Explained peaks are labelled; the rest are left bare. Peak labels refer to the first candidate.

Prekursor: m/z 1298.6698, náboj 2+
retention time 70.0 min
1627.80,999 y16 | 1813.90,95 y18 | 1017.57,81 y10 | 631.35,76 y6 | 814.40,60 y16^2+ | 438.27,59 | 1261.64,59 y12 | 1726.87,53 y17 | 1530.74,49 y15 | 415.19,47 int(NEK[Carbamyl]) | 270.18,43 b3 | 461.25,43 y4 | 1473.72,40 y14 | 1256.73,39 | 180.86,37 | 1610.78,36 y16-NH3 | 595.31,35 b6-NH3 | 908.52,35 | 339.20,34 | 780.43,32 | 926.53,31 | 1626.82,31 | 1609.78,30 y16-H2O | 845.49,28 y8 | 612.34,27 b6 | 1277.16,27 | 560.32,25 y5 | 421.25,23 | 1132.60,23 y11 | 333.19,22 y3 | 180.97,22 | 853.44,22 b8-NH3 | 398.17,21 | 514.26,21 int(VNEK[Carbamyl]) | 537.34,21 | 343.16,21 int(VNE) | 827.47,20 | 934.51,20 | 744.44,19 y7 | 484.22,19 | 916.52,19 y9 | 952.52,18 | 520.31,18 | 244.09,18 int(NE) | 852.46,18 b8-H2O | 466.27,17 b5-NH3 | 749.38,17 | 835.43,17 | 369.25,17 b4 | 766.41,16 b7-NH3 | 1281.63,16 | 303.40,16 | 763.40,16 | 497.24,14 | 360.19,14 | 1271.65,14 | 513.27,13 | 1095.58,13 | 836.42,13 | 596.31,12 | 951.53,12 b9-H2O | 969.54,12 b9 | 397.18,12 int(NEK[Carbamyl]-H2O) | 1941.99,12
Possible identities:
1) GLVVNEK[Carbamyl]SVPGPDEDTATIAVQSAR - strong
Modified residues: carbamylation on K7
Formula: C109H182N32O41
Calculated monoisotopic mass: 2595.3140 Da
Error: +4.2 ppm
Bond coverage: 18 of 24
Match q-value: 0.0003
Protein match: Hydroxymethylglutaryl-CoA synthase (MMP1211, Q6LXY3)
Species: Methanococcus maripaludis
Neutral mass: 2595.325 Da
Order taken from the database: G1-V3, N5-E6, P12-D13, S23-R25

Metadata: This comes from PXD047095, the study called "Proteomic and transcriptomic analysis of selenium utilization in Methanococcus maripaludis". This one is from Methanococcus maripaludis. Cell pellets lysed in urea/thiourea, reduced with DTT, alkylated with iodoacetamide, trypsin digested, ZipTip C18 desalted; nanoLC on Acclaim PepMap C18 with label-free DDA on a Q Exactive HF via NanoMate. Sample conditions: strain: JJ (DSM 2067); genome: CP026606; material: cells; medium: McSe medium. The proteins were cleaved with trypsin. How were the ions fragmented? By HCD.